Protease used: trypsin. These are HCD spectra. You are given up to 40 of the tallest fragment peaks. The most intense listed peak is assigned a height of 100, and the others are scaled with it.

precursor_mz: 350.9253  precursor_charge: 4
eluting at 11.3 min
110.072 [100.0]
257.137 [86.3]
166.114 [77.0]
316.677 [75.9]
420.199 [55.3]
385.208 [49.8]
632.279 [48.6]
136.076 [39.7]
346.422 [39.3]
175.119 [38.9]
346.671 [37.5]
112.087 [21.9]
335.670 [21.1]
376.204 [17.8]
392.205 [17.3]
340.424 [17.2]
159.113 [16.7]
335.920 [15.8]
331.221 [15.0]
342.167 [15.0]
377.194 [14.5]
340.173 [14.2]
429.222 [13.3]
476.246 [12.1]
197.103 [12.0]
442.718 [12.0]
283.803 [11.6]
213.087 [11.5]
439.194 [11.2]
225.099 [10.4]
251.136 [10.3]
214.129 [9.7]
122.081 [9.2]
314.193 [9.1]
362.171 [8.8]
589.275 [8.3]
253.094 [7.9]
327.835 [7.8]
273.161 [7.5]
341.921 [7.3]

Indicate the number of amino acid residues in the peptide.
The peptide is 11 residues long.

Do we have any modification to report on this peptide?
Yes; carbamylation on the N-terminus.

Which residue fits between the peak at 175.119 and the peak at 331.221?
Difference 156.102, in line with arginine (R) (residue mass 156.101).

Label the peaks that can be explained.
175.119 [y1 +R], 331.221 [y2 +R], 166.114 [y2++], 273.161 [y4++ +VD], 316.677 [y5++ +S], 385.208 [y6++ +H], 442.718 [y7++ +D], 327.835 [y8+++ +P], 257.137 [b2 +(+43.01)-GR], 420.199 [b3 +Y], 632.279 [b5 +PD], 314.193 [y2-NH3], 429.222 [y3-NH3], 376.204 [y6-H2O++], 392.205 [a3], 346.422 [parent-H2O++++], 346.671 [parent-NH3++++], 197.103 [int HS-CO], 213.087 [int PD], 225.099 [int HS], 253.094 [int DH], 439.194 [int DHSV], 110.072 [imm. H], 112.087 [imm. R-NH3], 136.076 [imm. Y]

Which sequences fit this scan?
* (+43.01)-GRYPDHSVDRR (confident)

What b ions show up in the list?
b2, b3 and b5.

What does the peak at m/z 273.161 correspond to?
m/z 273.161, ion y4++, the last 4 residues (VDRR), charge 2+.